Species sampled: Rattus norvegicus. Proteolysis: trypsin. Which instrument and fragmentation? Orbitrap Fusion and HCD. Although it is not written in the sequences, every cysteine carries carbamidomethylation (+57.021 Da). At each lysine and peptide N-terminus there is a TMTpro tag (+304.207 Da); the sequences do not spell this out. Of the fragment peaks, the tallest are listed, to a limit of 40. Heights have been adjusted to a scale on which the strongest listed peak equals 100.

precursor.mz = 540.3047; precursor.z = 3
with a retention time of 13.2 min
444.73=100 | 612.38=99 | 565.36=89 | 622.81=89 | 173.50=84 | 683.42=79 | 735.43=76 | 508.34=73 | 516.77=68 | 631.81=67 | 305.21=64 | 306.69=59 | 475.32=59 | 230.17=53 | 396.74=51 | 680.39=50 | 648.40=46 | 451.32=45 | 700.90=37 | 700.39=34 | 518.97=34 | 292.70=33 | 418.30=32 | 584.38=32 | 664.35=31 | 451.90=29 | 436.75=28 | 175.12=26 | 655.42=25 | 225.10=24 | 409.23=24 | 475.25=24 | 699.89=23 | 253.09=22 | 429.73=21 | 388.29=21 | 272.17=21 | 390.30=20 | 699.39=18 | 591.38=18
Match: IGHAHSGM[Oxidation]GK (0.98)
Monoisotopic mass: 1617.8906 Da; Error: +1.0 ppm; Explained intensity: 42%; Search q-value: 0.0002; Protein match: Synapsin-2 (Syn2, Q63537); Observed mass: 1617.892 Da
Ion assignments:
444.73=100 <?> | 612.38=99 <b3> | 565.36=89 <?> | 622.81=89 <?> | 173.50=84 <?> | 683.42=79 <b4> | 735.43=76 <y5-64> | 508.34=73 <y2> | 516.77=68 <?> | 631.81=67 <?> | 305.21=64 <tag ion> | 306.69=59 <b3(2+)> | 475.32=59 <b2> | 230.17=53 <?> | 396.74=51 <?> | 680.39=50 <?> | 648.40=46 <y4-64> | 451.32=45 <y1> | 700.90=37 <?> | 700.39=34 <?> | 518.97=34 <parent-64(3+)> | 292.70=33 <?> | 418.30=32 <b1> | 584.38=32 <a3> | 664.35=31 <?> | 451.90=29 <?> | 436.75=28 <?> | 175.12=26 <?> | 655.42=25 <a4> | 225.10=24 <?> | 409.23=24 <?> | 475.25=24 <?> | 699.89=23 <?> | 253.09=22 <?> | 429.73=21 <?> | 388.29=21 <?> | 272.17=21 <?> | 390.30=20 <a1> | 699.39=18 <?> | 591.38=18 <y3-64>